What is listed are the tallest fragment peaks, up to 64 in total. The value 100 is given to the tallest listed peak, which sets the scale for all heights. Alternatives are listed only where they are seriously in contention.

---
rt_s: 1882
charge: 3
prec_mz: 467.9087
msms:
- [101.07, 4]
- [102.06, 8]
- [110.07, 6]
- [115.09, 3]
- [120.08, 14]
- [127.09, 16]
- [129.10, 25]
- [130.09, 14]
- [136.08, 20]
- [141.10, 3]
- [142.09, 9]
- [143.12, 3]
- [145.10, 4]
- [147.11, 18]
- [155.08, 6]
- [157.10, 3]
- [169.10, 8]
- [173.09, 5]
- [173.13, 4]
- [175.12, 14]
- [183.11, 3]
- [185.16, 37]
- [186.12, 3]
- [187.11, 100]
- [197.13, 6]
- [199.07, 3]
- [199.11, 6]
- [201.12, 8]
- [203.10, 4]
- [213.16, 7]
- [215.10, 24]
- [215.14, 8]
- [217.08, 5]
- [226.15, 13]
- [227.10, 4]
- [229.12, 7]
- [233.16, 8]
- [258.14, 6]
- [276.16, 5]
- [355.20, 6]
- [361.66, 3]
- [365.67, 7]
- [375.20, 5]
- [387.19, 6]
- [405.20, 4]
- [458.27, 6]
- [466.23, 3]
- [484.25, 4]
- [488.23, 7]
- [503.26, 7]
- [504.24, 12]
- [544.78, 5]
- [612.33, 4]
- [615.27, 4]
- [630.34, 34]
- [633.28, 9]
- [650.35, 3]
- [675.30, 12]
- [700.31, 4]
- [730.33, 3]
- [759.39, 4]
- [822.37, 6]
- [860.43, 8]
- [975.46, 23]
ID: DVVIDTEPKEEK
Match probability: 99%
Monoisotopic mass: 1400.7035 Da | Precursor mass error: +0.6 ppm | Explained intensity: 62% | From protein: Protein FRG1 homolog (FRG1, Q9VWA8) | Species: Drosophila melanogaster
Interpreted peaks: imm(E) = 102.06; y(1)-H2O = 129.10; y(1)-NH3 = 130.09; y(1) = 147.11; internal VI-CO = 185.16; a(2) = 187.11; internal DT-H2O = 199.07; internal EP-CO = 199.11; internal ID-CO = 201.12; y(3)^2 = 203.10; internal VI = 213.16; b(2) = 215.10; internal DT = 217.08; internal PK = 226.15; internal EP = 227.10; internal ID = 229.12; y(2)-H2O = 258.14; y(2) = 276.16; internal EPK = 355.20; y(3)-H2O = 387.19; y(3) = 405.20; y(8)^2 = 488.23; y(9)^2 = 544.78; y(5)-H2O = 612.33; y(5) = 630.34; y(6) = 759.39; y(7) = 860.43; y(8) = 975.46

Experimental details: Origin (species): Drosophila melanogaster. enzyme=trypsin. Peptides were fragmented with HCD and the spectra were recorded on Q Exactive.